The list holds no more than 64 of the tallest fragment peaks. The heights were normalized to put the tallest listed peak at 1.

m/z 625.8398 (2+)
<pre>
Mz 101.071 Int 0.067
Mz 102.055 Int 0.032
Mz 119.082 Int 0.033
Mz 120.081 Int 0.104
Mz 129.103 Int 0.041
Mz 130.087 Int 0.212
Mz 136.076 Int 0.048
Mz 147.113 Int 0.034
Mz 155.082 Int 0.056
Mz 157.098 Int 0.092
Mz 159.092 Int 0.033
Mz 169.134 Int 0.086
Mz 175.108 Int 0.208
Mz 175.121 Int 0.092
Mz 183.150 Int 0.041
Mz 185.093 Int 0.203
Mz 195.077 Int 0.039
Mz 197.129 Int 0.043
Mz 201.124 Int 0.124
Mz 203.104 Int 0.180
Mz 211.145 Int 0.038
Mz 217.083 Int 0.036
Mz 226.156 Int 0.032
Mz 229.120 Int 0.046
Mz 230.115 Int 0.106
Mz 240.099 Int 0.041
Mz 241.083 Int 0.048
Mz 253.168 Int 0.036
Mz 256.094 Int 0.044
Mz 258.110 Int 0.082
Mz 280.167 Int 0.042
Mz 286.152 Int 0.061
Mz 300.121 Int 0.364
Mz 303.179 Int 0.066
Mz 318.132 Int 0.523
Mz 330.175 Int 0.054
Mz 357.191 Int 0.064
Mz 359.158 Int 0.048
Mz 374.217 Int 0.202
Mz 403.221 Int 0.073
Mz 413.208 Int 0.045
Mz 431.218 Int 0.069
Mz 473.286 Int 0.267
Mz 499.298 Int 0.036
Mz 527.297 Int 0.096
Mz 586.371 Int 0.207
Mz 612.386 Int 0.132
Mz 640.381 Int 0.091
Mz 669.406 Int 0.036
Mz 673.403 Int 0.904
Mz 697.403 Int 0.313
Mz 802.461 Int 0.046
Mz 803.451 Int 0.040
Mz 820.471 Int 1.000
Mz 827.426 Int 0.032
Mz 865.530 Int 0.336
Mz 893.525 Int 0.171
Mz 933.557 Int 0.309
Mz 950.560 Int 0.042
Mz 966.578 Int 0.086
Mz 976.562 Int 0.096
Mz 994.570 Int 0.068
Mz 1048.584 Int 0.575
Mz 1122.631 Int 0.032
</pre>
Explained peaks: 101.07: imm. Q; 120.08: imm. F; 175.11: a2; 175.12: y1; 185.09: b2-18; 201.12: int SL; 203.10: b2; 217.08: int TD; 229.12: int DL; 286.15: y2-17; 300.12: b3-18; 303.18: y2; 318.13: b3; 357.19: y3-17; 374.22: y3; 403.22: a4; 413.21: b4-18; 431.22: b4; 473.29: y4; 586.37: y5; 673.40: y6; 802.46: y7-18; 803.45: y7-17; 820.47: y7; 933.56: y8; 1048.58: y9
Plausible peptides:
  TTDLFSLVAQR: 99%
Formula: C55H91N15O18
Monoisotopic mass: 1249.6667 Da
Mass error: -1.3 ppm
Bonds covered: 9 of 10
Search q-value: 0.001
Organism: Zalophus californianus
Precursor neutral mass: 1249.665 Da
Cleavage: one end was not made by the enzyme

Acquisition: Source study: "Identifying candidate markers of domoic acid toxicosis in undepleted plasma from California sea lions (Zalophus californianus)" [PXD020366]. Material from Zalophus californianus was analysed. Experimental condition: material: plasma, undepleted. Protease used: trypsin. MS used: Orbitrap Fusion Lumos.